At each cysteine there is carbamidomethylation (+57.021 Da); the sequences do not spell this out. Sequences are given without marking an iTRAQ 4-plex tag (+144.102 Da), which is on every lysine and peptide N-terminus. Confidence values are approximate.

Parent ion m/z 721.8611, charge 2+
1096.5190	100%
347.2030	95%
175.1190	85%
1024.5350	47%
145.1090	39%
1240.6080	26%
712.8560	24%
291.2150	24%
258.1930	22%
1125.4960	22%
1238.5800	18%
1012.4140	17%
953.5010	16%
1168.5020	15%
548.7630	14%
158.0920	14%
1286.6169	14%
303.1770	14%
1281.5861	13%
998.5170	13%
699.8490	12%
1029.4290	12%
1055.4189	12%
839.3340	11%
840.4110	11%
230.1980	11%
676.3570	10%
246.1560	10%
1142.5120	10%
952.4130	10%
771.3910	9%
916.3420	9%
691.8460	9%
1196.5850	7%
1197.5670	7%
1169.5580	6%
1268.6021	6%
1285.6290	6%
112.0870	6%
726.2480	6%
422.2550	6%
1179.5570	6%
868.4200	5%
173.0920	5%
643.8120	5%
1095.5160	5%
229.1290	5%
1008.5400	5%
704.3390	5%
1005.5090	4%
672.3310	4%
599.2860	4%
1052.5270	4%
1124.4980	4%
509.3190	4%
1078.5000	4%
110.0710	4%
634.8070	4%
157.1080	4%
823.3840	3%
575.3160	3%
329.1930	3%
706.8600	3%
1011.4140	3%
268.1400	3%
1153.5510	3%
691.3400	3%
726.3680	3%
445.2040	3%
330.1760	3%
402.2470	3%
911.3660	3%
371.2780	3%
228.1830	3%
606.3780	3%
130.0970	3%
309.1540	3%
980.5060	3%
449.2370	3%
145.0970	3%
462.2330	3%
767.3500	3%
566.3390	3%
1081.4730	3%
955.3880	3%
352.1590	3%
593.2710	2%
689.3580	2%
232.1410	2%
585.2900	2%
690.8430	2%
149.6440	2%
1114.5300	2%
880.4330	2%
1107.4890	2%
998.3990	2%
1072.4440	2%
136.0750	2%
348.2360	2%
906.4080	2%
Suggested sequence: TTAAATAFTCGAR
Certainty: 95%
Alternative assignments: none close
Share of listed intensity explained: 46%; Protein match: Uncharacterized protein (Mturn, Q9CR65); Protein's organism: Mus musculus; Precursor neutral mass: 1441.708 Da
Fragment assignments:
immonium R-NH3 112.0870
whole tag 145.1090
y1-H2O 157.1080
y1-NH3 158.0920
y1 175.1190
y2-NH3 229.1290
b1 246.1560
y3 303.1770
b2-H2O 329.1930
b2 347.2030
y11^2 548.7630
y12^2 599.2860
prec-H2O^2 712.8560
b9 980.5060
y11-H2O 1078.5000
y11 1096.5190
b11-H2O 1179.5570
b11 1197.5670
a12 1240.6080
b12 1268.6021

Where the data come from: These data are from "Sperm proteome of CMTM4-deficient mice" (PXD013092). This sample is of Mus musculus origin. Digestion: trypsin. The mass spectrometer was Q Exactive.